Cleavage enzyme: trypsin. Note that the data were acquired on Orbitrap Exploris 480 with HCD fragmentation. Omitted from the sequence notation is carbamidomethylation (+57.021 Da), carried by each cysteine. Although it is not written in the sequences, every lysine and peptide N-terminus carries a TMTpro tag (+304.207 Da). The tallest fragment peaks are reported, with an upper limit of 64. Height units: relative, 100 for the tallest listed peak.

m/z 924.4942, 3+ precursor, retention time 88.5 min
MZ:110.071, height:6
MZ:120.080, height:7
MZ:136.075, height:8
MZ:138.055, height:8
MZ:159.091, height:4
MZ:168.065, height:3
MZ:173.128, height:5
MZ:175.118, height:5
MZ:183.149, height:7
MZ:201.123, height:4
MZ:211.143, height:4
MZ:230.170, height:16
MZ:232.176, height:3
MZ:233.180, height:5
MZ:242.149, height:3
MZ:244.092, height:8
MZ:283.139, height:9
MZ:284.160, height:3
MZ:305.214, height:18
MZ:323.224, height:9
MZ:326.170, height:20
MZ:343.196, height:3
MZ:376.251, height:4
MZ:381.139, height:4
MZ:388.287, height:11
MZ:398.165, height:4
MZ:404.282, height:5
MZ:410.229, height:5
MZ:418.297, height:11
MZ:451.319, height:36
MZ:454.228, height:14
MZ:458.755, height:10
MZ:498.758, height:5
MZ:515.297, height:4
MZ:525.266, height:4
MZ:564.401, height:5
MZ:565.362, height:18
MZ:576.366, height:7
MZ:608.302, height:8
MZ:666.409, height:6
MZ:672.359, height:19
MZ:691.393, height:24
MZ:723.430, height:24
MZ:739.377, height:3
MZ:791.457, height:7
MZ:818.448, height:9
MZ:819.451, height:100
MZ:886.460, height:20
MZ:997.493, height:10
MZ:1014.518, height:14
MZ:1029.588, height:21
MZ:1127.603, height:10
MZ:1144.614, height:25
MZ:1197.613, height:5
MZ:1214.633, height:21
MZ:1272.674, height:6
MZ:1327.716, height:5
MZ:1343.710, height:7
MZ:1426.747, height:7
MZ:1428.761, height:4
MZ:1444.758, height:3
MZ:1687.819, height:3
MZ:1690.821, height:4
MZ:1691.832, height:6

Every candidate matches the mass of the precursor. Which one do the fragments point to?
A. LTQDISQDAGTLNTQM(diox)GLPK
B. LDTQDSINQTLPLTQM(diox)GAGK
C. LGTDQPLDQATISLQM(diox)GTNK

Which one? C, LGTDQPLDQATISLQM(diox)GTNK.

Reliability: 90%
Fragment annotation: int IS-CO 173.128, int PL-CO 183.149, int IS 201.123, int PL 211.143, int LQ 242.149, int DQ 244.092, whole tag 305.214, int PLD 326.170, b1 418.297, y1 451.319, int DQPL 454.228, y6-H2O²⁺ 498.758, int PLDQA 525.266, y2 565.362, b3 576.366, y3 666.409, b4 691.393, y4 723.430, a5 791.457, b5 819.451, y5 886.460, y6-NH3 997.493, y6 1014.518, b7 1029.588, y7 1127.603, b8 1144.614, y8-NH3 1197.613, y8 1214.633, b9 1272.674, y9 1327.716, b10 1343.710, b11-H2O 1426.747, y10 1428.761, b11 1444.758